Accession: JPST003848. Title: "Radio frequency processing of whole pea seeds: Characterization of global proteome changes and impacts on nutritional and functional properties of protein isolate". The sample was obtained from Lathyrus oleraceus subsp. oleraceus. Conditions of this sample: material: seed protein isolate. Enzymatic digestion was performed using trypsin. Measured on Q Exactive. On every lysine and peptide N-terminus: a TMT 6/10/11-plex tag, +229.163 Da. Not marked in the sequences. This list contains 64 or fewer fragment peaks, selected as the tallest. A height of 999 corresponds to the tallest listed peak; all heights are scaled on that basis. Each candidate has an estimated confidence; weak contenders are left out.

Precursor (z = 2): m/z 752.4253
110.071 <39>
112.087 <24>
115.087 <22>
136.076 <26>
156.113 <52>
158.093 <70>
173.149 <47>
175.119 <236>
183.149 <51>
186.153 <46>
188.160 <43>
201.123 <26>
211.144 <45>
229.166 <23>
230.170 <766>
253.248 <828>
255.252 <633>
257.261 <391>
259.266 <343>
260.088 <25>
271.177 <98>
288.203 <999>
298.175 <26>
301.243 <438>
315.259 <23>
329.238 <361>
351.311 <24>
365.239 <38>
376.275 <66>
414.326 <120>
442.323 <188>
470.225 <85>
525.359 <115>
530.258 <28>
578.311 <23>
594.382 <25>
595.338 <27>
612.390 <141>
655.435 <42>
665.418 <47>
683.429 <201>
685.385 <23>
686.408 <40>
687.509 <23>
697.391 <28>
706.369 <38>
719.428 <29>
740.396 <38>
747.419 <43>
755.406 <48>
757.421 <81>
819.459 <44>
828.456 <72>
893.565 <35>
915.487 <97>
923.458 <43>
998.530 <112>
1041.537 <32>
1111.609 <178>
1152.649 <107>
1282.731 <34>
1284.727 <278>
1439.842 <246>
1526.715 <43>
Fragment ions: 175.119 (y1), 288.203 (y2), 757.421 (y7), 828.456 (y8), 915.487 (y9), 329.238 (b1), 442.323 (b2), 158.093 (y1-NH3), 271.177 (y2-NH3), 530.258 (y5-NH3), 740.396 (y7-NH3), 998.530 (y10-CH4SO), 1111.609 (y11-CH4SO), 525.359 (b3-CH4SO), 612.390 (b4-CH4SO), 683.429 (b5-CH4SO), 893.565 (b7-CH4SO), 1152.649 (b10-CH4SO), 301.243 (a1), 414.326 (a2), 260.088 (internal SGD), 298.175 (internal PLS), 470.225 (internal PLSGD), 112.087 (immonium R-NH3), 230.170 (cleaved tag)
Best match: VLM(+15.99)SAPLSGDLR (99%)
Modified residues: oxidation on M3
Monoisotopic mass: 1502.8330 Da
Explained intensity: 54%
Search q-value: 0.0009
Residues whose order the peaks leave open: P6-D10